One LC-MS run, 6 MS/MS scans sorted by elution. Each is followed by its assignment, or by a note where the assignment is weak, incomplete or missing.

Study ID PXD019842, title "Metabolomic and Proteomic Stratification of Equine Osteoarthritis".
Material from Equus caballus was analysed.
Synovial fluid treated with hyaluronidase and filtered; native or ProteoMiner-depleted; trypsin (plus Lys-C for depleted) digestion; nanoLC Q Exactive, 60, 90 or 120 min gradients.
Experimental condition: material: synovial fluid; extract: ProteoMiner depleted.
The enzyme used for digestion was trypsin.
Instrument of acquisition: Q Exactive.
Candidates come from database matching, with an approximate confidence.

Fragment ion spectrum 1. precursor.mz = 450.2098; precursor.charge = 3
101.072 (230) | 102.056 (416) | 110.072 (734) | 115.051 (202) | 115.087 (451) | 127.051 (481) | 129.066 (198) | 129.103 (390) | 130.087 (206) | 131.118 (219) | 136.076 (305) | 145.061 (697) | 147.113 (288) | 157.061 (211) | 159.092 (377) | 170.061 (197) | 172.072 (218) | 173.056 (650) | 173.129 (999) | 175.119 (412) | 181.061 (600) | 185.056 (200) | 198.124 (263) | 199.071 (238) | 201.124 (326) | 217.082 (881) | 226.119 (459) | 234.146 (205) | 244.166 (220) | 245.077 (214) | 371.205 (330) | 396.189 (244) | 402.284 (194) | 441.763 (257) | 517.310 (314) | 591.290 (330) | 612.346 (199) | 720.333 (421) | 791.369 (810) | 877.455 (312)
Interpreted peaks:
  147.113 y1
  234.146 y2
  591.290 y4
  720.333 y5
  791.369 y6
  396.189 y6^2+
  173.056 b2
  129.103 y1-18
  130.087 y1-17
  145.061 a2
  172.072 int(GGG)
  102.056 Imm-E
  110.072 Imm-H
  136.076 Imm-Y
Top candidate: DGGGASLAEYH[Carbamidomethyl]SK (tentative, 60%) / DGGGASLAE[Carbamidomethyl]YHSK (doubtful, 10%)
Precursor neutral mass: 1347.608 Da

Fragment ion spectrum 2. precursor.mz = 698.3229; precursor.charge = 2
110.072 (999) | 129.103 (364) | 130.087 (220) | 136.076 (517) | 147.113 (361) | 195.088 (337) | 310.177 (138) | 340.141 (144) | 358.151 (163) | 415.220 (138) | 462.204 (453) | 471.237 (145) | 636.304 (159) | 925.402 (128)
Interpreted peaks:
  147.113 y1
  310.177 y2
  925.402 y7
  195.088 b2
  358.151 b3
  471.237 b4
  462.204 b8^2+
  129.103 y1-18
  130.087 y1-17
  340.141 b3-18
  110.072 Imm-H
  136.076 Imm-Y
Top candidate: HGYLHAEDYYK (confident, 99%)
Bonds covered: 6 of 10
Protein match: Complement factor H (CFH, F7E3H8)
Protein positions: 340-350
Organism: Equus caballus
Precursor neutral mass: 1394.631 Da

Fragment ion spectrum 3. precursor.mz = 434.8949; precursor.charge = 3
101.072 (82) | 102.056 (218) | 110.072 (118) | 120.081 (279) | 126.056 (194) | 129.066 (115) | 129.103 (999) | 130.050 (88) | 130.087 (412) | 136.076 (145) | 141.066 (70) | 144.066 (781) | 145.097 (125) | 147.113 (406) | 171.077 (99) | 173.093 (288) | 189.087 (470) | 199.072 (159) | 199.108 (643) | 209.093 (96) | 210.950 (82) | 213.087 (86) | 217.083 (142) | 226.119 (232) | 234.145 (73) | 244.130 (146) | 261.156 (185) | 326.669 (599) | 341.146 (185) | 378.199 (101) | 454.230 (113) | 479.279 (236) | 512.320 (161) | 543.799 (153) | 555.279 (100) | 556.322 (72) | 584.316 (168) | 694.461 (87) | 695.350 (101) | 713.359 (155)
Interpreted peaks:
  147.113 y1
  261.156 y2
  479.279 y8^2+
  543.799 y9^2+
  217.083 b2
  129.103 y1-18
  130.087 y1-17
  244.130 y2-17
  199.072 b2-18
  189.087 a2
  101.072 Imm-Q
  102.056 Imm-E
Top candidate: DTEGLRQELNK (fairly confident, 90%)
Bonds covered: 4 of 10
Precursor neutral mass: 1301.663 Da

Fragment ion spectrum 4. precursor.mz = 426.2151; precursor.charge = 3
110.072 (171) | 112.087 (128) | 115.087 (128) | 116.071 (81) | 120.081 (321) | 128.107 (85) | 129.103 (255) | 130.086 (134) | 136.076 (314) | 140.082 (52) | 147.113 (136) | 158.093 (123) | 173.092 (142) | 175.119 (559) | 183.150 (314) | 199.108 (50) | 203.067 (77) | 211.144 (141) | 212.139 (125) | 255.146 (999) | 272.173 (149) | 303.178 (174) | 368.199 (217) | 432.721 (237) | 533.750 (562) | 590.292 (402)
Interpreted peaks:
  175.119 y1
  303.178 y3
  368.199 y6^2+
  432.721 y7^2+
  533.750 y9^2+
  590.292 y10^2+
  211.144 b2
  158.093 y1-17
  183.150 a2
  203.067 int(SD)
  112.087 Imm-R-17
  120.081 Imm-F
Top candidate: PLSDEFREGAR (confident, 99%)
Bonds covered: 6 of 10
Protein match: Apolipoprotein A-I (APOA1, A0A3Q2KK07)
Protein positions: 122-132
Organism: Equus caballus
Precursor neutral mass: 1275.623 Da

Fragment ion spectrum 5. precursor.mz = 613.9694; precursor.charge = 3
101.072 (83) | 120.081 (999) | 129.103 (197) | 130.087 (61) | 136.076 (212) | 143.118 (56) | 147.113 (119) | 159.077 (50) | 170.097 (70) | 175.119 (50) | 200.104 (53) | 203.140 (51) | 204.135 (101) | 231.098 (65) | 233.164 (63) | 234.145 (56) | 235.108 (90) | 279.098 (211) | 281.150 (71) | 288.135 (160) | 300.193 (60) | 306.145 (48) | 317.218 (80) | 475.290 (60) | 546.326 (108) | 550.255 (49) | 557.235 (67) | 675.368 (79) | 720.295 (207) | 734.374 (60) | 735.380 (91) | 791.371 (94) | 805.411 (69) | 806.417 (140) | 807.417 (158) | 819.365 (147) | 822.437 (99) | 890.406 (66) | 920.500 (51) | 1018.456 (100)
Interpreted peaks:
  147.113 y1
  204.135 y2
  317.218 y3
  475.290 y5
  546.326 y6
  675.368 y7
  822.437 y8
  806.417 y15^2+
  557.235 b5
  720.295 b6
  819.365 b7
  890.406 b8
  1018.456 b9
  129.103 y1-18
  130.087 y1-17
  300.193 y3-17
  805.411 y8-17
  791.371 a7
  159.077 int(AS)
  200.104 int(AQ)
  279.098 int(DY)
  101.072 Imm-Q
  120.081 Imm-F
  136.076 Imm-Y
Top candidate: [Delta:H(2)C(2)]-DSGRDYVAQFEASALGK (fairly confident, 85%)
Bonds covered: 12 of 16
Protein match: Apolipoprotein A-I (APOA1, P15497)
Protein positions: 47-63
Organism: Bos taurus
Precursor neutral mass: 1838.886 Da

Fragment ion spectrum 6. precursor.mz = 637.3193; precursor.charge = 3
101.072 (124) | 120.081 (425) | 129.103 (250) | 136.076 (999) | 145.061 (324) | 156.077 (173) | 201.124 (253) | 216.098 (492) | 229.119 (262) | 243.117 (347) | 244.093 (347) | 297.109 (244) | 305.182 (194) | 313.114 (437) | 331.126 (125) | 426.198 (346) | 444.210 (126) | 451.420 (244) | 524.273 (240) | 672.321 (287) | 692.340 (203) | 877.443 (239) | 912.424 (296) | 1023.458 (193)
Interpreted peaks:
  305.182 y3
  692.340 y6
  912.424 y8
  244.093 b2
  331.126 b3
  444.210 b4
  672.321 b6
  129.103 y1-18
  1023.458 y9-17
  313.114 b3-18
  426.198 b4-18
  145.061 a1
  216.098 a2
  201.124 int(SL)
  229.119 int(LD)
  101.072 Imm-Q
  136.076 Imm-Y
Top candidate: [Carbamidomethyl]-DASLLDVVQGYMQQASK (tentative, 40%)
Precursor neutral mass: 1908.936 Da